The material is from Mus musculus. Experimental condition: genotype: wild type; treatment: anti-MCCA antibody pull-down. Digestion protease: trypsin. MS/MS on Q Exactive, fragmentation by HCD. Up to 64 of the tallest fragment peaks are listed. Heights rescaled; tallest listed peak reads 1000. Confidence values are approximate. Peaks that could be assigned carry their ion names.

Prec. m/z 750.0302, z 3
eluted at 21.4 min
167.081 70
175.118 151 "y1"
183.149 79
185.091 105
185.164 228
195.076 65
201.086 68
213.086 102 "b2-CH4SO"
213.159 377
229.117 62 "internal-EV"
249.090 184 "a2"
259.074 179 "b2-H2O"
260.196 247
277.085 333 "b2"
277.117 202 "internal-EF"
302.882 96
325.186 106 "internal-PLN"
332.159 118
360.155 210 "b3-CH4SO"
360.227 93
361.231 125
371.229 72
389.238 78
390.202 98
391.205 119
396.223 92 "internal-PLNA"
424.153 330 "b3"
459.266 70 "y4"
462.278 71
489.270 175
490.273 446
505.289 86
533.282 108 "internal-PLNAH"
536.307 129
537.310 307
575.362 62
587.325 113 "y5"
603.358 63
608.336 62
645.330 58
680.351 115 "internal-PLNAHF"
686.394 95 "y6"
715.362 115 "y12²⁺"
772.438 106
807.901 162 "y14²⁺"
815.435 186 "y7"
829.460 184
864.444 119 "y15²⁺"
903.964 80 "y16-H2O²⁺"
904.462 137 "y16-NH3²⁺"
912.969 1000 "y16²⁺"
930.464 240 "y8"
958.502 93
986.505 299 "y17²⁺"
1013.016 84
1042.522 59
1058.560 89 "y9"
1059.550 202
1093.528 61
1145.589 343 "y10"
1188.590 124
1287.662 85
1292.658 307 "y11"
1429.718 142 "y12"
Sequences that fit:
  M[+15.9949]EFPLNAHFSKDEVQNAVR (high, 99%)
Molecular formula: C98H150N28O31S
Calculated mass: 2247.0743 Da
Share of listed intensity explained: 56%
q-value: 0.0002
Order not fixed by the main ion series: M1-E2, N6-A7, N16-V18